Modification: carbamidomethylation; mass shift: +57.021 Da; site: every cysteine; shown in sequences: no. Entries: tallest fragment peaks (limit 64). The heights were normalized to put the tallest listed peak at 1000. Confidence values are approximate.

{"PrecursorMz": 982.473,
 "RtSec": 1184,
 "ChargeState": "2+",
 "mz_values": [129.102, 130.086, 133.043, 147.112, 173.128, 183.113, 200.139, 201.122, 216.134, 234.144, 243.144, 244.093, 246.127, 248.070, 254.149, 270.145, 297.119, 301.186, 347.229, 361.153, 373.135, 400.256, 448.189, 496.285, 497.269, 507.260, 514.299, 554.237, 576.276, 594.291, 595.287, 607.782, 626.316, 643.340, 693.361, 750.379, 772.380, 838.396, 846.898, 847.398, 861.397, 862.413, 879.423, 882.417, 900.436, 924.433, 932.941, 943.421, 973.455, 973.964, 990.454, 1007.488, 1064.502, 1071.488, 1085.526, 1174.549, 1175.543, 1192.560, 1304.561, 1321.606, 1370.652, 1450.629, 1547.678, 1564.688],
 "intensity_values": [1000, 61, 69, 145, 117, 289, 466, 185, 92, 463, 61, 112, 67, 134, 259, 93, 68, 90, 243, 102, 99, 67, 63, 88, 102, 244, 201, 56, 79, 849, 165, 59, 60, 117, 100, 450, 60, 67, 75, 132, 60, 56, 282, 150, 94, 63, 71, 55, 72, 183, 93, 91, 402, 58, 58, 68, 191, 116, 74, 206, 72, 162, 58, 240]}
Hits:
- VTAKNEEQGQEGVSCLSK	confident, 99%
Mods: only the fixed ones | Elemental formula: C79H134N24O32S | Calculated monoisotopic mass: 1962.9317 Da | Share of listed intensity explained: 92% | Bonds covered: 17 of 17 | Neutral mass: 1962.931 Da
Peak labels:
129.10: y1-H2O
130.09: y1-NH3
133.04: C(cam) immonium
147.11: y1
173.13: a2
183.11: b2-H2O
200.14: int(AK)
201.12: b2
216.13: y2-H2O
234.14: y2
243.14: int(KN)
244.09: int(NE)
248.07: int(SC)
254.15: b3-H2O
301.19: int(TAK)
347.23: y3
361.15: int(SCL)
373.14: int(NEE)
400.26: b4
496.29: b5-H2O
497.27: b5-NH3
507.26: y4
514.30: b5
576.28: y5-H2O
594.29: y5
607.78: b11^2
626.32: b6-NH3
643.34: b6
693.36: y6
750.38: y7
772.38: b7
846.90: y15^2
847.40: y15^2 isotope
879.42: y8
882.42: y16^2
900.44: b8
924.43: y17-NH3^2
932.94: y17^2
973.46: precursor-H2O^2
973.96: precursor-NH3^2
990.45: y9-NH3
1007.49: y9
1064.50: y10
1085.53: b10
1174.55: y11-H2O
1175.54: y11-NH3
1192.56: y11
1304.56: y12-NH3
1321.61: y12
1370.65: b13
1450.63: y13
1547.68: y14-NH3
1564.69: y14

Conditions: Conditions of this sample: run type: standard. MS/MS fragmentation: HCD. Material: synthetic peptides.